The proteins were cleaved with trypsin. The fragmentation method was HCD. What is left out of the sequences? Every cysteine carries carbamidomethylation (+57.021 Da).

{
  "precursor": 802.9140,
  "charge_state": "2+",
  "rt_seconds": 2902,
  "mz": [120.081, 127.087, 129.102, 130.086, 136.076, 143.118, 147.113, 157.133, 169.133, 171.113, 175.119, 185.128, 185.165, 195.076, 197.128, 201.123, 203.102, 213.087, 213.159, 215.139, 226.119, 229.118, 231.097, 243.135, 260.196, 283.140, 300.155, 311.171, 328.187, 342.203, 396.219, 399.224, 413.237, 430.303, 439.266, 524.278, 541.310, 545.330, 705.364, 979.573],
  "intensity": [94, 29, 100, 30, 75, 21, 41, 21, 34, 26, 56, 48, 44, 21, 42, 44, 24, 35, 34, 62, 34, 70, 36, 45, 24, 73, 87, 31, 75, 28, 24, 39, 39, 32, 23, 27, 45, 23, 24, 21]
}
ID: IETELSNICN[Deamidated]GILK - 0.90
Modifications: deamidation on N10; Molecular formula: C68H117N17O25S; Share of listed intensity explained: 23%; Bonds covered: 6 of 13; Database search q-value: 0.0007; Neutral mass: 1603.813 Da; Stretches of unproven order: I1-E2, T3-I8, G11-I12
Peak annotations:
- 129.102: y1-18
- 215.139: a2
- 243.135: b2
- 147.113: y1
- 430.303: y4
- 130.086: y1-17
- 260.196: y2
- 705.364: y6
- 545.330: y5